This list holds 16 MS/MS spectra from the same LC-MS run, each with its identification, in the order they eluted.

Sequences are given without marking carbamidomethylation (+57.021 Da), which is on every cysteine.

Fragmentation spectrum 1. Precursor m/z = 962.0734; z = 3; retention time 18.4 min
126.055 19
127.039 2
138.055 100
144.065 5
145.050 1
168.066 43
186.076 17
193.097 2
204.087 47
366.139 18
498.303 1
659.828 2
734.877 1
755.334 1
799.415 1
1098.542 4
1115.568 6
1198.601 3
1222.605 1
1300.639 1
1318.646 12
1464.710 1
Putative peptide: STEVSN[Glycan:HexNAc4Hex5Fuc1]HTLK
Est. probability: 0.90
Modifications: an N-glycan of composition HexNAc4Hex5Fuc1 on N6; Monoisotopic mass: 2883.2014 Da; Intensity explained: 88%; Backbone bonds with an ion: 2 of 9; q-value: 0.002; Source protein: Angiotensin-converting enzyme (Ace, P09470); Taxon: Mus musculus; Precursor neutral mass: 2883.198 Da
Marked peaks: y4 498.303, b7 755.334, oxonium HexNAc fragment 138.055, oxonium HexNAc fragment 144.065, oxonium HexNAc-2H2O 168.066, oxonium HexNAc-H2O 186.076, oxonium HexNAc 204.087, oxonium HexHexNAc 366.139, Y1 2+ 659.828, Y0 1115.568, Y1 1318.646, Y1+Fuc 1464.710

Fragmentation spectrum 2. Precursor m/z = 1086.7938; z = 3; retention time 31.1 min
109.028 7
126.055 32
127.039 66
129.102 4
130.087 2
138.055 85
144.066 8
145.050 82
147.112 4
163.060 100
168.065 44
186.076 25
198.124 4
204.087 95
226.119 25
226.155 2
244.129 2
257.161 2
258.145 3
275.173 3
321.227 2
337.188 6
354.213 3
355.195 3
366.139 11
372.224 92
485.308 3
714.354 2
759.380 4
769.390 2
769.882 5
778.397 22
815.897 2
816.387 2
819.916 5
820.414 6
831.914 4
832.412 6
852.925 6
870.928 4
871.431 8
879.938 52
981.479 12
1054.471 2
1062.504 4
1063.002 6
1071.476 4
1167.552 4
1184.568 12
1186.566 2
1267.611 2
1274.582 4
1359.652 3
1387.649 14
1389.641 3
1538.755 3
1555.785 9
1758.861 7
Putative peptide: KPLN[Glycan:HexNAc2Hex8]NTENCIPQK
Est. probability: 0.90
Modifications: an N-glycan of composition HexNAc2Hex8 on N4; Monoisotopic mass: 3257.3638 Da; Intensity explained: 60%; Backbone bonds with an ion: 7 of 12; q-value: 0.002; Source protein: Cystatin-8 (Cst8, P32766); Taxon: Mus musculus; Precursor neutral mass: 3257.360 Da
Marked peaks: y1 147.112, y2 275.173, y3 372.224, y4 485.308, y6 759.380, y12 2+ 714.354, b2 226.155, b9 1071.476, b10 1184.568, y1-H2O 129.102, y1-NH3 130.087, y2-H2O 257.161, y2-NH3 258.145, y3-H2O 354.213, y3-NH3 355.195, b3-H2O 321.227, b9-NH3 1054.471, b10-NH3 1167.552, oxonium HexNAc fragment 138.055, oxonium HexNAc fragment 144.066, oxonium HexNAc-2H2O 168.065, oxonium HexNAc-H2O 186.076, oxonium HexNAc 204.087, oxonium HexHexNAc 366.139, Y0 2+ 778.397, Y1 2+ 879.938, Y2 2+ 981.479, Y3 2+ 1062.504, Y0 1555.785, Y1 1758.861, internal-PQ-CO 198.124, internal-PQ 226.119, Y3 2+ iso1 1063.002

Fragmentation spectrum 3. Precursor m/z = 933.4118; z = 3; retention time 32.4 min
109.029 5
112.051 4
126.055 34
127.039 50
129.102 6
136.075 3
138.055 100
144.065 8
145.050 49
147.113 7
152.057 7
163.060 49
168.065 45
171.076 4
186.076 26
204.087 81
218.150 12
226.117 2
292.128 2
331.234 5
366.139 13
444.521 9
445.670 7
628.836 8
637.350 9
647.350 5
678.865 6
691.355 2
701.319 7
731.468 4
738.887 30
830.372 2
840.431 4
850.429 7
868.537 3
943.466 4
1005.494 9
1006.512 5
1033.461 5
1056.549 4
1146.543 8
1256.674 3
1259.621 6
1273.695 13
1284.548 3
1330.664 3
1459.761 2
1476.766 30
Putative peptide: YQNHSTVIIAK, glycosylated (about 1525 Da of glycan, composition uncertain)
Est. probability: 0.90
Precursor neutral mass: 2797.214 Da
Marked peaks: y1 147.113, y2 218.150, y3 331.234, y7 731.468, b2 292.128, b7 830.372, b8 943.466, b9 1056.549, y1-H2O 129.102, oxonium HexNAc fragment 138.055, oxonium HexNAc fragment 144.065, oxonium HexNAc-2H2O 168.065, oxonium HexNAc-H2O 186.076, oxonium HexNAc 204.087, oxonium HexHexNAc 366.139, Y0 2+ 637.350, Y1 2+ 738.887, Y2 2+ 840.431, Y0 1273.695, Y1 1476.766, imm. Y 136.075

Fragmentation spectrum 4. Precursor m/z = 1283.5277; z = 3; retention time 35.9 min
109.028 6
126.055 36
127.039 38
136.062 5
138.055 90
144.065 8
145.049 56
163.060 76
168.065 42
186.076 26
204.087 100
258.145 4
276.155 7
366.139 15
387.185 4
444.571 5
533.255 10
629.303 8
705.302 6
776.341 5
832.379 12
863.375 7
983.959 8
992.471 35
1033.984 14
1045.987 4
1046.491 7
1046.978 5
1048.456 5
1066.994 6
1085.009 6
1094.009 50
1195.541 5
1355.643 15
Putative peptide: NGTRAEPPLNASAGDQEEK, carrying an N-glycan of composition HexNAc2Hex9 (+1864.634 Da) at an undetermined site
Est. probability: 0.90
Precursor neutral mass: 3847.561 Da
Marked peaks: y2 276.155, y4 533.255, y6 705.302, y7 776.341, y8 863.375, y10 1048.456, y13 1355.643, b6 629.303, y2-H2O 258.145, y3-H2O 387.185, oxonium HexNAc fragment 138.055, oxonium HexNAc fragment 144.065, oxonium HexNAc-2H2O 168.065, oxonium HexNAc-H2O 186.076, oxonium HexNAc 204.087, oxonium HexHexNAc 366.139, Y0 2+ 992.471, Y1 2+ 1094.009, Y2 2+ 1195.541

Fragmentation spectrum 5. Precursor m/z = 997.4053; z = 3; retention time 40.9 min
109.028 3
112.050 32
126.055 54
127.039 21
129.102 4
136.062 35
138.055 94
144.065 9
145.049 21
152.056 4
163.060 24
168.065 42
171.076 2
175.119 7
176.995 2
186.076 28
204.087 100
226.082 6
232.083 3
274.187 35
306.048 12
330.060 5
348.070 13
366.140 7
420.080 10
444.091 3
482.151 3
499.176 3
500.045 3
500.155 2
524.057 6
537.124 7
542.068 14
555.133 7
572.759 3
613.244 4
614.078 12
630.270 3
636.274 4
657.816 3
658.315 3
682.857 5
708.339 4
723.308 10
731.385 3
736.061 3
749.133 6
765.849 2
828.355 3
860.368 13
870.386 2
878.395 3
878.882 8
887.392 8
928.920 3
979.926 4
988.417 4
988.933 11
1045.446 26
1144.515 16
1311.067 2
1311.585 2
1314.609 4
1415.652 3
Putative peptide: EN[Glycan:HexNAc2Hex5]DTGIVGQHSSCDVR
Est. probability: 0.90
Modifications: an N-glycan of composition HexNAc2Hex5 on N2; Monoisotopic mass: 2989.1976 Da; Intensity explained: 57%; Backbone bonds with an ion: 11 of 15; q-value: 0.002; Source protein: Ectonucleoside triphosphate diphosphohydrolase 2 (Entpd2, O55026); Taxon: Mus musculus; Precursor neutral mass: 2989.194 Da
Marked peaks: y1 175.119, y2 274.187, y5 636.274, y6 723.308, y7 860.368, y8 988.417, y9 1045.446, y10 1144.515, y10 2+ 572.759, y12 1314.609, y12 2+ 657.816, y13 1415.652, y13 2+ 708.339, y14 2+ 765.849, b6 630.270, b2-H2O 226.082, b5-H2O 499.176, b5-NH3 500.155, b6-NH3 613.244, oxonium HexNAc fragment 138.055, oxonium HexNAc fragment 144.065, oxonium HexNAc-2H2O 168.065, oxonium HexNAc-H2O 186.076, oxonium HexNAc 204.087, oxonium HexHexNAc 366.140, Y0 2+ 887.392, Y1 2+ 988.933, y12 2+ iso1 658.315

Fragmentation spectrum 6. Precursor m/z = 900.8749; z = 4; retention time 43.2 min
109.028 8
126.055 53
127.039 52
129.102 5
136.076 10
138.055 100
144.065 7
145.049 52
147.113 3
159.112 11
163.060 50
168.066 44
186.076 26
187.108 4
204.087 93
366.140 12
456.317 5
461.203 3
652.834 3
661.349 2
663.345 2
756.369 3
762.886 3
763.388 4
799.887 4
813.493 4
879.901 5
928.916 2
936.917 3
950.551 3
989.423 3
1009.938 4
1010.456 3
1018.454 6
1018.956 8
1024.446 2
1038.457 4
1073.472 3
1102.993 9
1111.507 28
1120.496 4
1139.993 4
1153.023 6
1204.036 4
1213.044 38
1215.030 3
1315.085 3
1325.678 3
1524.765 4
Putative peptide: SVYNCSGEACSGHNRSPLVK and an N-glycan of composition HexNAc2Hex6 (+1378.476 Da), position not fixed by the fragments
Est. probability: 0.90
Precursor neutral mass: 3599.470 Da
Marked peaks: y1 147.113, y4 456.317, y7 813.493, y8 950.551, y12 1325.678, y12 2+ 663.345, y14 2+ 756.369, y15 2+ 799.887, y16 2+ 879.901, y17 2+ 936.917, y18 2+ 1018.454, b2 187.108, b19 2+ 1038.457, y1-H2O 129.102, y18-NH3 2+ 1009.938, a2 159.112, oxonium HexNAc fragment 138.055, oxonium HexNAc fragment 144.065, oxonium HexNAc-2H2O 168.066, oxonium HexNAc-H2O 186.076, oxonium HexNAc 204.087, oxonium HexHexNAc 366.140, Y0 2+ 1111.507, Y1 2+ 1213.044, imm. Y 136.076, y18 2+ iso1 1018.956

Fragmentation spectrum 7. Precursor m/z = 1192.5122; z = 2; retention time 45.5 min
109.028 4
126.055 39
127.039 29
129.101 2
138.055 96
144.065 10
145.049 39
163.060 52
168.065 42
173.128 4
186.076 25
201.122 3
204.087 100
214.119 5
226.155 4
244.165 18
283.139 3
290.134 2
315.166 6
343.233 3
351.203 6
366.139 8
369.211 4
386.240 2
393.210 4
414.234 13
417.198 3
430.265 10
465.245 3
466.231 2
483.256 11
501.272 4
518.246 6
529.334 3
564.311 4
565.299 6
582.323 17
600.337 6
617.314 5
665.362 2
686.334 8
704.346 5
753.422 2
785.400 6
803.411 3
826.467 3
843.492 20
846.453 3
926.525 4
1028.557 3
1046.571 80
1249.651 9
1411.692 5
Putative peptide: TVN[Glycan:HexNAc2Hex7]VSVPK
Est. probability: 0.90
Modifications: an N-glycan of composition HexNAc2Hex7 on N3; Monoisotopic mass: 2383.0147 Da; Intensity explained: 66%; Backbone bonds with an ion: 5 of 7; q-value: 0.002; Source protein: Lipid scramblase CLPTM1L (Clptm1l, Q8BXA5); Taxon: Mus musculus; Precursor neutral mass: 2383.010 Da
Marked peaks: y2 244.165, y3 343.233, y4 430.265, y5 529.334, b2 201.122, b3 315.166, b4 414.234, b6 600.337, y1-H2O 129.101, y2-H2O 226.155, b5-H2O 483.256, b6-H2O 582.323, a2 173.128, a4 386.240, oxonium HexNAc fragment 138.055, oxonium HexNAc fragment 144.065, oxonium HexNAc-2H2O 168.065, oxonium HexNAc-H2O 186.076, oxonium HexNAc 204.087, oxonium HexHexNAc 366.139, Y0 843.492, Y1 1046.571, Y2 1249.651, Y3 1411.692, internal-VN 214.119

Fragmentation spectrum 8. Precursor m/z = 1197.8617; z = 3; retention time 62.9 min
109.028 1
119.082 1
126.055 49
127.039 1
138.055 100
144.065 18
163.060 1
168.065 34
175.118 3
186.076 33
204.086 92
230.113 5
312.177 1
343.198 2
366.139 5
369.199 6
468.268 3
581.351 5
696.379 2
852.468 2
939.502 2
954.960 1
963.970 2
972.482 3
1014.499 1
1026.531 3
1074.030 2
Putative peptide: TQLTCSLNSSGVDIVGHR plus an N-glycan near 1648 Da; its composition is open
Est. probability: 0.90
Precursor neutral mass: 3590.563 Da
Marked peaks: y1 175.118, y2 312.177, y3 369.199, y4 468.268, y5 581.351, y6 696.379, y8 852.468, y9 939.502, y10 1026.531, b2 230.113, b3 343.198, oxonium HexNAc fragment 138.055, oxonium HexNAc fragment 144.065, oxonium HexNAc-2H2O 168.065, oxonium HexNAc-H2O 186.076, oxonium HexNAc 204.086, oxonium HexHexNAc 366.139, Y0 2+ 972.482, Y1 2+ 1074.030

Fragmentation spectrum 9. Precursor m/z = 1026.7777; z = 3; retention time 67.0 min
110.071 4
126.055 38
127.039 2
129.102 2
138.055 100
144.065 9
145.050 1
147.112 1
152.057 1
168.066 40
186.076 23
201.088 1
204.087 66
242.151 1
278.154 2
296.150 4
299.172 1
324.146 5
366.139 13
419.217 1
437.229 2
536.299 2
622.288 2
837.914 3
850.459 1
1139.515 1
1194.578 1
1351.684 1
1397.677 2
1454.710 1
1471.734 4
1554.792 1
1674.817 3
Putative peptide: HWLVSNITGADMK carrying about 1607 Da of N-glycan of unsettled composition
Est. probability: 0.90
Precursor neutral mass: 3077.311 Da
Marked peaks: y1 147.112, y2 278.154, y6 622.288, b2 324.146, b3 437.229, b4 536.299, b7 850.459, y1-H2O 129.102, b3-H2O 419.217, a2 296.150, oxonium HexNAc fragment 138.055, oxonium HexNAc fragment 144.065, oxonium HexNAc-2H2O 168.066, oxonium HexNAc-H2O 186.076, oxonium HexNAc 204.087, oxonium HexHexNAc 366.139, Y1 2+ 837.914, Y0 1471.734, Y1 1674.817, imm. H 110.071

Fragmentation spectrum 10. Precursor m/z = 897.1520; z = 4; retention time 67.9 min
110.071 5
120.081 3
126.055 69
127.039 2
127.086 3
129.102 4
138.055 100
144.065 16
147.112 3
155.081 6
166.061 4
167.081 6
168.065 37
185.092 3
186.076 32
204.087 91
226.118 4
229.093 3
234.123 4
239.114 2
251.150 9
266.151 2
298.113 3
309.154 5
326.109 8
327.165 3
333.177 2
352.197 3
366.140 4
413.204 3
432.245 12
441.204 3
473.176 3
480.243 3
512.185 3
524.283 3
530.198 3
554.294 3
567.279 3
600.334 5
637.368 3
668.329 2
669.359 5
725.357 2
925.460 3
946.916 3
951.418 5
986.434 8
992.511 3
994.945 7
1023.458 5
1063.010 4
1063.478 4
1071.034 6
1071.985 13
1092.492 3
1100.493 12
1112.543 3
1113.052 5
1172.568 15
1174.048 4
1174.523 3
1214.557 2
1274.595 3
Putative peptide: FRHHFYTNISGLTSFGEK plus an N-glycan near 1445 Da; its composition is open
Est. probability: 0.90
Precursor neutral mass: 3584.579 Da
Marked peaks: y1 147.112, y3 333.177, y4 480.243, y5 567.279, y6 668.329, y9 925.460, b5 725.357, y1-H2O 129.102, oxonium HexNAc fragment 138.055, oxonium HexNAc fragment 144.065, oxonium HexNAc-2H2O 168.065, oxonium HexNAc-H2O 186.076, oxonium HexNAc 204.087, oxonium HexHexNAc 366.140, Y0 2+ 1071.034, Y1 2+ 1172.568, imm. H 110.071, imm. F 120.081

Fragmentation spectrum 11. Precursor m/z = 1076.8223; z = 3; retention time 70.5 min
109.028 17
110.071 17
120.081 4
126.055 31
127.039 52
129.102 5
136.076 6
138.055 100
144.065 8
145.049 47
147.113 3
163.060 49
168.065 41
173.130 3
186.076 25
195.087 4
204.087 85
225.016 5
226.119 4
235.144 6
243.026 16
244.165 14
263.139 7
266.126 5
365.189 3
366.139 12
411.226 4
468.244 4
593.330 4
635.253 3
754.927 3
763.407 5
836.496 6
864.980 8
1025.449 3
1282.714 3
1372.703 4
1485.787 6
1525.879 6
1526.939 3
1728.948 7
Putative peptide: VYLSN[Glycan:HexNAc2Hex8]ITLQHIPK
Est. probability: 0.90
Modifications: an N-glycan of composition HexNAc2Hex8 on N5; Monoisotopic mass: 3227.4478 Da; Intensity explained: 57%; Backbone bonds with an ion: 4 of 12; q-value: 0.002; Source protein: SUN domain-containing protein 5 (Sun5, Q9DA32); Taxon: Mus musculus; Precursor neutral mass: 3227.445 Da
Marked peaks: y1 147.113, y2 244.165, y7 836.496, b2 263.139, b11 1282.714, y1-H2O 129.102, a2 235.144, oxonium HexNAc fragment 138.055, oxonium HexNAc fragment 144.065, oxonium HexNAc-2H2O 168.065, oxonium HexNAc-H2O 186.076, oxonium HexNAc 204.087, oxonium HexHexNAc 366.139, Y1 2+ 864.980, Y0 1525.879, Y1 1728.948, internal-QH 266.126, imm. H 110.071, imm. Y 136.076

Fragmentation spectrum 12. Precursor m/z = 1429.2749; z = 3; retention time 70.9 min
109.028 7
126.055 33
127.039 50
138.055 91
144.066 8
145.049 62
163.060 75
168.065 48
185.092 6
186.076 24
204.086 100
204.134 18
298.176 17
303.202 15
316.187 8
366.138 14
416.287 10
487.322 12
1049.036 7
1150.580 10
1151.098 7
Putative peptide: TTLVDNNTWNNSHIALVGK plus an N-glycan of composition HexNAc2Hex11 (+2188.740 Da), site not determined
Est. probability: 0.90
Precursor neutral mass: 4284.803 Da
Marked peaks: y2 204.134, y3 303.202, y4 416.287, y5 487.322, b3 316.187, b2-H2O 185.092, b3-H2O 298.176, oxonium HexNAc fragment 138.055, oxonium HexNAc fragment 144.066, oxonium HexNAc-2H2O 168.065, oxonium HexNAc-H2O 186.076, oxonium HexNAc 204.086, oxonium HexHexNAc 366.138, Y0 2+ 1049.036, Y1 2+ 1150.580

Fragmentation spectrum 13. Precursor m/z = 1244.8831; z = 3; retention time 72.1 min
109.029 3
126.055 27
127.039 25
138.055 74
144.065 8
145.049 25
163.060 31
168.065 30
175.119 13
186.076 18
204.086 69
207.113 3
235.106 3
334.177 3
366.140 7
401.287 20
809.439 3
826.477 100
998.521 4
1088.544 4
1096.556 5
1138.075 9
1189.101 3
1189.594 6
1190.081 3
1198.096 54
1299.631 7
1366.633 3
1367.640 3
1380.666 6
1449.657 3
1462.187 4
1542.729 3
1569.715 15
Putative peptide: AYVFERN[Glycan:HexNAc2Hex7]QSVGDPNVDLIR
Est. probability: 0.90
Modifications: an N-glycan of composition HexNAc2Hex7 on N7; Monoisotopic mass: 3731.6307 Da; Intensity explained: 73%; Backbone bonds with an ion: 6 of 18; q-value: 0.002; Source protein: Lysosome membrane protein 2 (Scarb2, O35114); Taxon: Mus musculus; Precursor neutral mass: 3731.627 Da
Marked peaks: y1 175.119, y3 401.287, y7 826.477, y9 998.521, b2 235.106, b3 334.177, b12 1366.633, y7-NH3 809.439, a2 207.113, oxonium HexNAc fragment 138.055, oxonium HexNAc fragment 144.065, oxonium HexNAc-2H2O 168.065, oxonium HexNAc-H2O 186.076, oxonium HexNAc 204.086, oxonium HexHexNAc 366.140, Y0 2+ 1096.556, Y1 2+ 1198.096, Y2 2+ 1299.631, Y3 2+ 1380.666, Y5 2+ 1542.729, b12 iso1 1367.640

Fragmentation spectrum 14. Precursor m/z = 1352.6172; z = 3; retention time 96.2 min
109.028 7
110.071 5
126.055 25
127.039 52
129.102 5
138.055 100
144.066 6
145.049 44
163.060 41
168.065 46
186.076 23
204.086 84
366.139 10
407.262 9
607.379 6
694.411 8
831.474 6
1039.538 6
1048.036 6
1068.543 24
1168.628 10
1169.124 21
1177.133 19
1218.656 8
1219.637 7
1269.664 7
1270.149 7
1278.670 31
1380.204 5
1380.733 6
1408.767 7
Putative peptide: WPERLSALDNLLN[Glycan:HexNAc2Hex8]HSSIFLK
Est. probability: 0.90
Modifications: an N-glycan of composition HexNAc2Hex8 on N13; Monoisotopic mass: 4054.8404 Da; Intensity explained: 57%; Backbone bonds with an ion: 6 of 19; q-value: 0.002; Source protein: Hypoxia up-regulated protein 1 (Hyou1, Q9JKR6); Taxon: Mus musculus; Precursor neutral mass: 4054.830 Da
Marked peaks: y3 407.262, y5 607.379, y6 694.411, y7 831.474, b9 1068.543, b12 1408.767, y1-H2O 129.102, oxonium HexNAc fragment 138.055, oxonium HexNAc fragment 144.066, oxonium HexNAc-2H2O 168.065, oxonium HexNAc-H2O 186.076, oxonium HexNAc 204.086, oxonium HexHexNAc 366.139, Y0 2+ 1177.133, Y2 2+ 1380.204, imm. H 110.071

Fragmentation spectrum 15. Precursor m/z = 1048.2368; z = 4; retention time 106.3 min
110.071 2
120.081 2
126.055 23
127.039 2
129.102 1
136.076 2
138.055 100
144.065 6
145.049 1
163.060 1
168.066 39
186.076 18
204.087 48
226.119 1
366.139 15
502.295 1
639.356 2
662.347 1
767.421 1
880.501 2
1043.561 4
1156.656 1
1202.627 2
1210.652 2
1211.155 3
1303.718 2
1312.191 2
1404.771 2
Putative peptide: LGSFDGLVNLTFIYLQHNQLK carrying about 1769 Da of N-glycan of unsettled composition, taking the precursor as the M+1 isotope peak
Est. probability: 0.90
Precursor neutral mass: 4188.918 Da
Marked peaks: y4 502.295, y5 639.356, y6 767.421, y7 880.501, y8 1043.561, y9 1156.656, y10 1303.718, y11 1404.771, y1-H2O 129.102, oxonium HexNAc fragment 138.055, oxonium HexNAc fragment 144.065, oxonium HexNAc-2H2O 168.066, oxonium HexNAc-H2O 186.076, oxonium HexNAc 204.087, oxonium HexHexNAc 366.139, Y0 2+ 1210.652, Y1 2+ 1312.191, imm. H 110.071, imm. F 120.081, imm. Y 136.076, Y0 2+ iso1 1211.155

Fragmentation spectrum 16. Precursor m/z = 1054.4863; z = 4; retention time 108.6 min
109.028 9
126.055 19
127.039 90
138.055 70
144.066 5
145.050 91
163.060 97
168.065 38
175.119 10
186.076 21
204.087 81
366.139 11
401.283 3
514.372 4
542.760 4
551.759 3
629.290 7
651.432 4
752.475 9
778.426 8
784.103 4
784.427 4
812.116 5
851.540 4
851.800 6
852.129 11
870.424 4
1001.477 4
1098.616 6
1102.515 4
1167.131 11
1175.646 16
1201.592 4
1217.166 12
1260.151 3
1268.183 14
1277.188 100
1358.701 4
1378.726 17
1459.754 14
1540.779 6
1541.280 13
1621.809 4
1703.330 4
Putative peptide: EIDRDQLMTVLAN[Glycan:HexNAc2Hex9]VTHLLIR
Est. probability: 0.90
Modifications: an N-glycan of composition HexNAc2Hex9 on N13; Monoisotopic mass: 4213.9180 Da; Intensity explained: 56%; Backbone bonds with an ion: 11 of 19; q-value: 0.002; Source protein: Laminin subunit alpha-1 (Lama1, P19137); Taxon: Mus musculus; Precursor neutral mass: 4213.916 Da
Marked peaks: y1 175.119, y3 401.283, y4 514.372, y5 651.432, y6 752.475, y7 851.540, b5 629.290, b7 870.424, b8 1001.477, b9 1102.515, b9 2+ 551.759, b10 1201.592, b9-H2O 2+ 542.760, oxonium HexNAc fragment 138.055, oxonium HexNAc fragment 144.066, oxonium HexNAc-2H2O 168.065, oxonium HexNAc-H2O 186.076, oxonium HexNAc 204.087, oxonium HexHexNAc 366.139, Y0 3+ 784.103, Y1 3+ 851.800, Y0 2+ 1175.646, Y1 2+ 1277.188, Y2 2+ 1378.726, Y3 2+ 1459.754, Y4 2+ 1540.779, Y5 2+ 1621.809, Y1 3+ iso1 852.129, Y4 2+ iso1 1541.280

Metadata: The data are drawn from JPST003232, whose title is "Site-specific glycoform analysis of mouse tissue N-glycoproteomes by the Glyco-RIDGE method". Taxon: Mus musculus. The study maps site-specific N-glycoforms across six mouse tissues (kidney, liver, pancreas, spleen, stomach, testis) to compare glycan heterogeneity between tissues. It uses an MS1-based glycopeptide detection method (Glyco-RIDGE). Glycopeptides were desialylated and some were fractionated on reversed-phase (ODS) before LC-MS. Sample details: material: testis. The proteins underwent trypsin digestion. Instrument: LTQ Orbitrap Velos.